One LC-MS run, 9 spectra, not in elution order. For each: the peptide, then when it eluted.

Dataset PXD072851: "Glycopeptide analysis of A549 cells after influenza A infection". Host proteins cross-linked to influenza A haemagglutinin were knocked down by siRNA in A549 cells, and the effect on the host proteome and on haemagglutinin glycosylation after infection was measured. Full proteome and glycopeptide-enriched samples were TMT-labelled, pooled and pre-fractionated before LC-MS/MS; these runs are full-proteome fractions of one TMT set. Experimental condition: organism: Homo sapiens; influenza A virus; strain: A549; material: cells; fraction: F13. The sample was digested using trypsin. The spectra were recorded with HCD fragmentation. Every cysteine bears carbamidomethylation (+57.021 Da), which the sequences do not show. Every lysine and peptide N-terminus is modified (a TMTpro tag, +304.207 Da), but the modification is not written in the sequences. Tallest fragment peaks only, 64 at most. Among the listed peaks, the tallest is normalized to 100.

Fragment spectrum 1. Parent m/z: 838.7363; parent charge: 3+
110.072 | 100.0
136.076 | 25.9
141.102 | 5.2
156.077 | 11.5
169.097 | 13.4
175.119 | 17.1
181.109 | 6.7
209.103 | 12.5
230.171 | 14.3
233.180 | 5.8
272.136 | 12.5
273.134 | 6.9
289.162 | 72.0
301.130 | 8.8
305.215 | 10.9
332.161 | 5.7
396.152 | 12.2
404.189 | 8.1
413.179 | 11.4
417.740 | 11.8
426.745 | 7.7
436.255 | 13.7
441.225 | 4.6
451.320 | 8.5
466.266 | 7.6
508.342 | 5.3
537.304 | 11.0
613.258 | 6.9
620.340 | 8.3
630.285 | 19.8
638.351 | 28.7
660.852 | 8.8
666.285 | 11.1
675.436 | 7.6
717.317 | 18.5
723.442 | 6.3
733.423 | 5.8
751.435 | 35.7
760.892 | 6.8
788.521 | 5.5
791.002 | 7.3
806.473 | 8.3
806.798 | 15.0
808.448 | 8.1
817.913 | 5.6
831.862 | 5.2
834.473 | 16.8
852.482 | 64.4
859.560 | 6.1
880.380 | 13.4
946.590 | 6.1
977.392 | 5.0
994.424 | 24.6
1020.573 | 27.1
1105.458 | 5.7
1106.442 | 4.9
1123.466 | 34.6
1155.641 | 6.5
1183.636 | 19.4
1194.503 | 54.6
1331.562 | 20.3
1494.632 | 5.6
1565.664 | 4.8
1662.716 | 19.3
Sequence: MTTLTPAYHAENYSPEDNR
Match confidence: 0.99
Annotated peaks: immonium H = 110.072, immonium Y = 136.076, internal-PA-CO = 141.102, internal-PA = 169.097, y1 = 175.119, internal-HA-CO = 181.109, internal-HA = 209.103, y2-NH3 = 272.136, internal-YH-CO = 273.134, y2 = 289.162, internal-YH = 301.130, cleaved tag = 305.215, internal-PAY = 332.161, y3 = 404.189, b1 = 436.255, b2 = 537.304, y5-NH3 = 613.258, b3-H2O = 620.340, y5 = 630.285, b3 = 638.351, b9++ = 660.852, y11++ = 666.285, y6 = 717.317, a4 = 723.442, b4-H2O = 733.423, b4 = 751.435, b11++ = 760.892, b12++ = 817.913, y14++ = 831.862, b5-H2O = 834.473, b5 = 852.482, y7 = 880.380, y8-NH3 = 977.392, y8 = 994.424, b7 = 1020.573, y9-H2O = 1105.458, y9-NH3 = 1106.442, y9 = 1123.466, a8 = 1155.641, b8 = 1183.636, y10 = 1194.503, y11 = 1331.562, y12 = 1494.632, y13 = 1565.664, y14 = 1662.716
RT (min): 56.0

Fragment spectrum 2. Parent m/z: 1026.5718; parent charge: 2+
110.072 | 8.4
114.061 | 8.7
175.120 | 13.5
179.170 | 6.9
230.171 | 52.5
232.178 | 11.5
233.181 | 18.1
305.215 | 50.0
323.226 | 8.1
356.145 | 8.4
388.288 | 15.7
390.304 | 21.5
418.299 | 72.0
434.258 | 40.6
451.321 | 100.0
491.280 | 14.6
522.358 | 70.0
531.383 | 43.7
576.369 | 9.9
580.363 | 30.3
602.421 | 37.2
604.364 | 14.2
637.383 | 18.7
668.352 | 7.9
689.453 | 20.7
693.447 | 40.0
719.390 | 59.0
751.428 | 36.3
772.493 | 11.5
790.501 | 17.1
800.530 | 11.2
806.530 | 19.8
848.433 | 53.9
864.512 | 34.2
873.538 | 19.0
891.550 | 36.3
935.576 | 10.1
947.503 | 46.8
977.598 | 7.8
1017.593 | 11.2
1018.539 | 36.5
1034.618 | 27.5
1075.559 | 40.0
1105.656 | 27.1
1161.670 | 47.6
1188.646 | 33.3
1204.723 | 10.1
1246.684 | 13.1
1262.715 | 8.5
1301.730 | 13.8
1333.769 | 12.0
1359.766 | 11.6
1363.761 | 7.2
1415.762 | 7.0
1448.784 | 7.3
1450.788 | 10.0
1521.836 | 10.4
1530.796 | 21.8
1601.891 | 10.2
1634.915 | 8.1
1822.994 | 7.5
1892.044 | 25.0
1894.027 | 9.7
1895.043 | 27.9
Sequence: EGLDEVAGIINDAK
Match confidence: 0.90
Annotated peaks: cleaved tag = 305.215, b1 = 434.258, y1 = 451.321, b2 = 491.280, y2 = 522.358, a3 = 576.369, b3 = 604.364, y3 = 637.383, b4 = 719.390, y4 = 751.428, b5 = 848.433, y5 = 864.512, b6 = 947.503, y6 = 977.598, y7-NH3 = 1017.593, b7 = 1018.539, y7 = 1034.618, b8 = 1075.559, y8 = 1105.656, b9 = 1188.646, y9 = 1204.723, b10 = 1301.730, y10 = 1333.769, b11 = 1415.762, y11 = 1448.784, b12 = 1530.796
RT (min): 105.0

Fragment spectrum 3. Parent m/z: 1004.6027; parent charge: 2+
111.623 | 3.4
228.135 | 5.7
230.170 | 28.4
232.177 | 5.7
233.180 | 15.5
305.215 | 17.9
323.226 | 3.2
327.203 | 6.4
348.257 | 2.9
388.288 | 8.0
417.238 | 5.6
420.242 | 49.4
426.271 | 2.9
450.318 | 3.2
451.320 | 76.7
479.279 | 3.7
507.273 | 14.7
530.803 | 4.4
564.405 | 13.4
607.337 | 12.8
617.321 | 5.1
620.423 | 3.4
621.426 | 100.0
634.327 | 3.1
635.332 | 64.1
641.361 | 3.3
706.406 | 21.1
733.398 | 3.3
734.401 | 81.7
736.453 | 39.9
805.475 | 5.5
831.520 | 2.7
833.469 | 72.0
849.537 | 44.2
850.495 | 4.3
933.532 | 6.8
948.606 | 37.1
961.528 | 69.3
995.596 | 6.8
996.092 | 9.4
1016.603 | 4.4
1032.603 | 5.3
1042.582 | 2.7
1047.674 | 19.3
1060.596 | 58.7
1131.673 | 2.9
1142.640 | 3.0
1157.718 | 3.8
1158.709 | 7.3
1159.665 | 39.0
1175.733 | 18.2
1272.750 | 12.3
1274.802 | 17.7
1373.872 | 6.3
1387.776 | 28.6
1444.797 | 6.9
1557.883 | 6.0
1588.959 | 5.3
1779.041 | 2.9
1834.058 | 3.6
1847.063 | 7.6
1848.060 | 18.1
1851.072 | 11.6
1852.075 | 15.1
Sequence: DSQVVQVVLDGLK
Match confidence: 0.99
Annotated peaks: internal-QV = 228.135, cleaved tag = 305.215, internal-QVV = 327.203, b1 = 420.242, internal-VVQV = 426.271, y1 = 451.320, a2 = 479.279, b2 = 507.273, y2 = 564.405, a3 = 607.337, b3-H2O = 617.321, y3 = 621.426, b3 = 635.332, a4 = 706.406, b4 = 734.401, y4 = 736.453, a5 = 805.475, y5-H2O = 831.520, b5 = 833.469, y5 = 849.537, a6 = 933.532, y6 = 948.606, b6 = 961.528, precursor-H2O++ = 995.596, precursor-NH3++ = 996.092, a7 = 1032.603, b7-H2O = 1042.582, y7 = 1047.674, b7 = 1060.596, a8 = 1131.673, b8-NH3 = 1142.640, y8-H2O = 1157.718, y8-NH3 = 1158.709, b8 = 1159.665, y8 = 1175.733, b9 = 1272.750, y9 = 1274.802, y10 = 1373.872, b10 = 1387.776, b11 = 1444.797, b12 = 1557.883, y12 = 1588.959
RT (min): 113.7

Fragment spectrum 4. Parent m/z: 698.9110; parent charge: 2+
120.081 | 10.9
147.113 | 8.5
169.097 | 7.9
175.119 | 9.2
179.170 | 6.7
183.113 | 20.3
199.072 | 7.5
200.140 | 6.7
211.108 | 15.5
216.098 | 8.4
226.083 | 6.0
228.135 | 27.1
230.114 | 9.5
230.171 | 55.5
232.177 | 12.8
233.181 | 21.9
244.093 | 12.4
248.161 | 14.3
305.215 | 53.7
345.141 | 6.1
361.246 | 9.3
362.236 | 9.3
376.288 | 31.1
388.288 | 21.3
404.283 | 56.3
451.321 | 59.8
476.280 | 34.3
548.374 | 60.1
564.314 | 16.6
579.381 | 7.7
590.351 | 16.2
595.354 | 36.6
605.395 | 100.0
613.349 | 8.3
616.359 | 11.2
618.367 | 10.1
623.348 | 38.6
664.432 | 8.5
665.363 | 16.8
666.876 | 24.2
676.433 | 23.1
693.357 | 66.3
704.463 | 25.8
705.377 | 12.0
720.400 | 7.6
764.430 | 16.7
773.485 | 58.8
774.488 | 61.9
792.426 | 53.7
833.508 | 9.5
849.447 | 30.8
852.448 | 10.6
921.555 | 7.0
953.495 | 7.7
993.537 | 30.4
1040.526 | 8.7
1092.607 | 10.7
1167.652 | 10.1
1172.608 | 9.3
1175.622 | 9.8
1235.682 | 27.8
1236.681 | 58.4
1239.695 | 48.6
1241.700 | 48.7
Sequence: VCEVGPK
Match confidence: 0.99
Annotated peaks: cleaved tag = 305.215, a1 = 376.288, b1 = 404.283, y1 = 451.321, y2 = 548.374, b2 = 564.314, y3 = 605.395, a3 = 665.363, b3 = 693.357, y4 = 704.463, a4 = 764.430, b4 = 792.426, y5 = 833.508, b5 = 849.447, y6 = 993.537
Probable second peptide in the scan: GNFPPQK/2 at m/z 698.42, with b2 = 476.280, y2 = 579.381, b3 = 623.348, y3 = 676.433, b4 = 720.400, y4 = 773.485
RT (min): 39.6

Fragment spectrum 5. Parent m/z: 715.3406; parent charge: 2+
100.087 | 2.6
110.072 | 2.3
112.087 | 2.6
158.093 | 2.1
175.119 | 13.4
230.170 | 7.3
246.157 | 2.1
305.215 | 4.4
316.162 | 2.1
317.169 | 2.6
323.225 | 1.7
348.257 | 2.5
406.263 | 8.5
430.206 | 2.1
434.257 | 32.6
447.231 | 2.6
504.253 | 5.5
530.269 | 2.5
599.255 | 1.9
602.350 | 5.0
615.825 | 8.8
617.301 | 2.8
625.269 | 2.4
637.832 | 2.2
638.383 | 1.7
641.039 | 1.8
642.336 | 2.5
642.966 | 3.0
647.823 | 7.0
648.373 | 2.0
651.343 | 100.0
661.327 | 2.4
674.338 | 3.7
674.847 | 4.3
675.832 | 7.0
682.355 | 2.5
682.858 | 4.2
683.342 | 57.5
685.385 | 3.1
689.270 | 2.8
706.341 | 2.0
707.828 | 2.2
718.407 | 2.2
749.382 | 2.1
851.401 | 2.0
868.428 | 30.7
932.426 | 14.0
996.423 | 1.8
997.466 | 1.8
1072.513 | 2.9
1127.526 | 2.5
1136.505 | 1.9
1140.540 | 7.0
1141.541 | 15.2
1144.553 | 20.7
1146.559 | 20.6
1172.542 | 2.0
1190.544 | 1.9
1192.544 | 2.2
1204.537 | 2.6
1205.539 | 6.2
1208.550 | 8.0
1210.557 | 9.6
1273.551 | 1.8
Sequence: EPAM[Oxidation]SM[Oxidation]NSAR
Match confidence: 0.99
Annotated peaks: immonium R-NH3 = 112.087, y1-NH3 = 158.093, y1 = 175.119, y2 = 246.157, cleaved tag = 305.215, y3-NH3 = 316.162, a1 = 406.263, y4-NH3 = 430.206, b1 = 434.257, y4 = 447.231, y5-CH4SO = 530.269, b3 = 602.350, y6-CH4SO = 617.301, precursor-CH4SO++ = 683.342, b4-CH4SO = 685.385, precursor-H2O++ = 706.341, b4 = 749.382, y9-CH4SO = 932.426, y9 = 996.423
RT (min): 14.6

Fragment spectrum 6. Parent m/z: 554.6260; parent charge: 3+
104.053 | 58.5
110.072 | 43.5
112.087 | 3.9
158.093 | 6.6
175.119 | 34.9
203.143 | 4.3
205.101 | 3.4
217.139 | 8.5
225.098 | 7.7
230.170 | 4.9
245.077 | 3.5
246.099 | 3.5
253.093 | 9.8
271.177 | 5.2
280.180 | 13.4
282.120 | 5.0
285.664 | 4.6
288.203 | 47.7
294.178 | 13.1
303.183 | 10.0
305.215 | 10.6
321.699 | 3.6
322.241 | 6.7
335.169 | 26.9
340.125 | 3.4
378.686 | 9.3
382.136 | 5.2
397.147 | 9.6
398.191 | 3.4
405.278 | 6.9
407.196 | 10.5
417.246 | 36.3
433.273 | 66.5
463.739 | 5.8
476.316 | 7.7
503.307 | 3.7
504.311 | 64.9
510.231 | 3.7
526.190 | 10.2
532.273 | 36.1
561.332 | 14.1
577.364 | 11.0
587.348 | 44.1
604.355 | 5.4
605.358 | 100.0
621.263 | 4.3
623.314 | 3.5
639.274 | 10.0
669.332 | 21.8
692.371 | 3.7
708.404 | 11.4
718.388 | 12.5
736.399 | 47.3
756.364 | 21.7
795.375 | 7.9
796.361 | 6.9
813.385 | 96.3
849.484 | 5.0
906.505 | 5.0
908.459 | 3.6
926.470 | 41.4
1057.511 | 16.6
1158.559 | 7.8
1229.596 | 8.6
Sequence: QATMLGSHDELR
Match confidence: 0.99
Annotated peaks: immonium M = 104.053, immonium H = 110.072, immonium R-NH3 = 112.087, y1-NH3 = 158.093, y1 = 175.119, internal-SH = 225.098, internal-DE = 245.077, internal-HD = 253.093, y2-NH3 = 271.177, internal-GSH = 282.120, y2 = 288.203, cleaved tag = 305.215, y5++ = 335.169, internal-SHD = 340.125, y6++ = 378.686, internal-HDE = 382.136, internal-GSHD = 397.147, y7-H2O++ = 398.191, a1 = 405.278, y7++ = 407.196, y3 = 417.246, b1 = 433.273, y8++ = 463.739, a2 = 476.316, b2 = 504.311, y4 = 532.273, a3 = 577.364, b3-H2O = 587.348, b3 = 605.358, b9++ = 623.314, y5 = 669.332, a4 = 708.404, b4-H2O = 718.388, b4 = 736.399, y6 = 756.364, y7-H2O = 795.375, y7-NH3 = 796.361, y7 = 813.385, b5 = 849.484, b6 = 906.505, y8-H2O = 908.459, y8 = 926.470, y9 = 1057.511, y10 = 1158.559, y11 = 1229.596
RT (min): 37.1

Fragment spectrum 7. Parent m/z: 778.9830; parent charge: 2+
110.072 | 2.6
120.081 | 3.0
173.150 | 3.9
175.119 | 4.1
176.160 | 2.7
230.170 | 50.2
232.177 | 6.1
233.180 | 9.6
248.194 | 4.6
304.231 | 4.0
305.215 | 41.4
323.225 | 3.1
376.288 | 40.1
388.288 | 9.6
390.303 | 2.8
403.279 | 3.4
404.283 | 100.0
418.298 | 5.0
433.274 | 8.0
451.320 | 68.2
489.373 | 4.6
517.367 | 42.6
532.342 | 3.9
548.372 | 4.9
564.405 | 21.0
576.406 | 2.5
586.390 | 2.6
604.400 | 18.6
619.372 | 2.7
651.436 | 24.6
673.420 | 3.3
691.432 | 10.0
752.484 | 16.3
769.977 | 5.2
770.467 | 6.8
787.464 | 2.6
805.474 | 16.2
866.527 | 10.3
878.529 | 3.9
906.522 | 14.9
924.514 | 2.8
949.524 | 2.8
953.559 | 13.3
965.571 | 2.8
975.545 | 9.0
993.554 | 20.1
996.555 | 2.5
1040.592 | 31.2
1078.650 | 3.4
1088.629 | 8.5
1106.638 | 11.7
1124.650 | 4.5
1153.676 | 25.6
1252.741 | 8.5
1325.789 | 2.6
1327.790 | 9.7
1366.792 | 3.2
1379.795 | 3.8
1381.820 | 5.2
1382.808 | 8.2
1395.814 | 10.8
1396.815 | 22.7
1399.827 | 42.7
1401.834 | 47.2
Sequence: VISSNTSLK
Match confidence: 0.99
Annotated peaks: cleaved tag = 305.215, a1 = 376.288, b1 = 404.283, y1 = 451.320, a2 = 489.373, b2 = 517.367, y2 = 564.405, a3 = 576.406, b3-H2O = 586.390, b3 = 604.400, y3 = 651.436, b4-H2O = 673.420, b4 = 691.432, y4 = 752.484, precursor-H2O++ = 769.977, precursor-NH3++ = 770.467, b5-H2O = 787.464, b5 = 805.474, y5 = 866.527, a6 = 878.529, b6 = 906.522, y6 = 953.559, b7-H2O = 975.545, b7 = 993.554, y7 = 1040.592, a8 = 1078.650, b8-H2O = 1088.629, b8 = 1106.638, y8 = 1153.676
RT (min): 54.0

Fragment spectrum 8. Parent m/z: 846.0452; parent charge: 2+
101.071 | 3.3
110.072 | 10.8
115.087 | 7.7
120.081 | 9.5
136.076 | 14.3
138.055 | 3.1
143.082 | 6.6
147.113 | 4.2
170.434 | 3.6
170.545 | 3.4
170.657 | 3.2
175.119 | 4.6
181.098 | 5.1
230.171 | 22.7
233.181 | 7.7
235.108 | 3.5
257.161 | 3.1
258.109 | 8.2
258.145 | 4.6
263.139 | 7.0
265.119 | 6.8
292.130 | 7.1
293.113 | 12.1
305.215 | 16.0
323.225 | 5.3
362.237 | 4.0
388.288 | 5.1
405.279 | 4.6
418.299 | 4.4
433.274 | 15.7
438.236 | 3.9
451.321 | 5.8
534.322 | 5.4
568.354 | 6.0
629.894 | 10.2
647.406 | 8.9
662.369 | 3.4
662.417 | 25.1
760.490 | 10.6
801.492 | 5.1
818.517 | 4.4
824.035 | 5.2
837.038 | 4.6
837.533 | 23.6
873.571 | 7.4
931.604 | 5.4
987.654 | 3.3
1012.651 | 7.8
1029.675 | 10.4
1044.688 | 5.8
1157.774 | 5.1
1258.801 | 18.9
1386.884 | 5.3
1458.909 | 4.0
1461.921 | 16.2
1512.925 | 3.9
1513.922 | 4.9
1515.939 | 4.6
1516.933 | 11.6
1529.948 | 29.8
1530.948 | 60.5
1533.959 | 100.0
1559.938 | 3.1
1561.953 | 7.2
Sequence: QTLLLRPGGK
Match confidence: 0.99
Annotated peaks: immonium Q = 101.071, cleaved tag = 305.215, a1 = 405.279, b1 = 433.274, y1 = 451.321, b2 = 534.322, b3 = 647.406, y4 = 662.417, b4 = 760.490, y5-NH3 = 801.492, y5 = 818.517, precursor-H2O++ = 837.038, precursor-NH3++ = 837.533, b5 = 873.571, y6 = 931.604, b6-NH3 = 1012.651, b6 = 1029.675, y7 = 1044.688, y8 = 1157.774
RT (min): 55.1

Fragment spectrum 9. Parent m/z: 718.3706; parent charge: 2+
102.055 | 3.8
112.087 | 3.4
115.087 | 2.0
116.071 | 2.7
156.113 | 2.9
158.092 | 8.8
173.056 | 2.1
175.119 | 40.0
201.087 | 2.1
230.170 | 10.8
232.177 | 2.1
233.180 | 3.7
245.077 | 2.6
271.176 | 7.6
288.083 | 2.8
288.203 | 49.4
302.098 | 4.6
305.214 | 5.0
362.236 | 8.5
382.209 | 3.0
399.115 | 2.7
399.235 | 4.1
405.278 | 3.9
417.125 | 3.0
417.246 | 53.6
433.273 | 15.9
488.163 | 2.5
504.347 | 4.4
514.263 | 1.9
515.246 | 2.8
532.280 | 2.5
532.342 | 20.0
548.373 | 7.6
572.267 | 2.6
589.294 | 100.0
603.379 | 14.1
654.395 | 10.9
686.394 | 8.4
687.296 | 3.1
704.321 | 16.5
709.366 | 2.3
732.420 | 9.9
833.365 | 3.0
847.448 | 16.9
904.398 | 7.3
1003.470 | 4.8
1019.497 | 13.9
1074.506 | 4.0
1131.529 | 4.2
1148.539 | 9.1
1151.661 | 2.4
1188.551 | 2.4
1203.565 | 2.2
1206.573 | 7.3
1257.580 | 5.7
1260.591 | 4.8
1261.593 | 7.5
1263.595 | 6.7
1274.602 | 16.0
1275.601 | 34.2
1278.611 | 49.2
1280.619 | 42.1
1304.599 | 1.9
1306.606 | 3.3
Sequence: GAVAEDGDELR
Match confidence: 0.99
Annotated peaks: immonium E = 102.055, immonium R-NH3 = 112.087, y1-NH3 = 158.092, internal-DG = 173.056, y1 = 175.119, internal-AE = 201.087, internal-ED = 245.077, y2-NH3 = 271.176, internal-DGD = 288.083, y2 = 288.203, internal-EDG = 302.098, cleaved tag = 305.214, b1 = 362.236, y3-H2O = 399.235, a2 = 405.278, internal-EDGD = 417.125, y3 = 417.246, b2 = 433.273, a3 = 504.347, y4-H2O = 514.263, y4-NH3 = 515.246, b3 = 532.342, y5-NH3 = 572.267, y5 = 589.294, b4 = 603.379, y6-NH3 = 687.296, y6 = 704.321, precursor-H2O++ = 709.366, b5 = 732.420, y7 = 833.365, b6 = 847.448, y8 = 904.398, y9 = 1003.470, b8 = 1019.497, y10 = 1074.506, b9 = 1148.539
RT (min): 28.7